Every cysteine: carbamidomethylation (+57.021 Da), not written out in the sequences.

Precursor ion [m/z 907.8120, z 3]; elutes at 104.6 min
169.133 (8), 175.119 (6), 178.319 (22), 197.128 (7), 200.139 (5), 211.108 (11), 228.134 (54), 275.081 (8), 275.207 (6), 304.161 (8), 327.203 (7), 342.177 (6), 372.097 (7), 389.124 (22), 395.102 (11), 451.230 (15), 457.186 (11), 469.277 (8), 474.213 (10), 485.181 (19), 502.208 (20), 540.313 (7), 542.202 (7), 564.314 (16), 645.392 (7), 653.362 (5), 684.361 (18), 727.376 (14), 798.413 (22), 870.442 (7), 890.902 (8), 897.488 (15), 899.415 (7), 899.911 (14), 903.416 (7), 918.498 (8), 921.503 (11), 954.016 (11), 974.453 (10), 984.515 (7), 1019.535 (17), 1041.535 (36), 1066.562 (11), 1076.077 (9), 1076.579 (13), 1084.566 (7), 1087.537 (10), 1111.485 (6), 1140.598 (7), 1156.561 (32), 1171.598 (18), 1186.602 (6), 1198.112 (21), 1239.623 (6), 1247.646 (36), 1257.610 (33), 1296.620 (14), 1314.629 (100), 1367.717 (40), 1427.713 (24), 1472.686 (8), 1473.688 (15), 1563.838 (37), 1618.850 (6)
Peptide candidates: {"VQVDELMASGKPVPVSYFEGDVVKK": "confident"}
Intensity explained: 36% | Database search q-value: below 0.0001
Peaks accounted for:
169.133 8 unknown
175.119 6 unknown
178.319 22 unknown
197.128 7 unknown
200.139 5 a2
211.108 11 b2-NH3
228.134 54 b2
275.081 8 unknown
275.207 6 y2
304.161 8 unknown
327.203 7 b3
342.177 6 unknown
372.097 7 unknown
389.124 22 unknown
395.102 11 unknown
451.230 15 unknown
457.186 11 unknown
469.277 8 unknown
474.213 10 unknown
485.181 19 unknown
502.208 20 unknown
540.313 7 unknown
542.202 7 unknown
564.314 16 unknown
645.392 7 y6
653.362 5 unknown
684.361 18 b6
727.376 14 unknown
798.413 22 unknown
870.442 7 unknown
890.902 8 unknown
897.488 15 unknown
899.415 7 unknown
899.911 14 unknown
903.416 7 unknown
918.498 8 y17^2
921.503 11 y8
954.016 11 y18^2
974.453 10 unknown
984.515 7 unknown
1019.535 17 y19^2
1041.535 36 unknown
1066.562 11 y9-H2O
1076.077 9 y20^2
1076.579 13 y20^2 iso1
1084.566 7 y9
1087.537 10 unknown
1111.485 6 unknown
1140.598 7 y21^2
1156.561 32 unknown
1171.598 18 y10
1186.602 6 unknown
1198.112 21 y22^2
1239.623 6 unknown
1247.646 36 y23^2
1257.610 33 unknown
1296.620 14 unknown
1314.629 100 unknown
1367.717 40 y12
1427.713 24 unknown
1472.686 8 unknown
1473.688 15 unknown
1563.838 37 y14
1618.850 6 unknown

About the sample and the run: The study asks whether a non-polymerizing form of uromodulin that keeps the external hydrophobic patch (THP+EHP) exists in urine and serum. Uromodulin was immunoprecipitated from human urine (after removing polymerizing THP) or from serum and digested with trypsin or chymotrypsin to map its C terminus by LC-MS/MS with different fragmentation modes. Experimental condition: organism: Homo sapiens; method: Orbitrap Fusion Lumos, trypsin digest, EThcD. Peptides were produced with trypsin as the protease. Tandem mass spectra were obtained by HCD.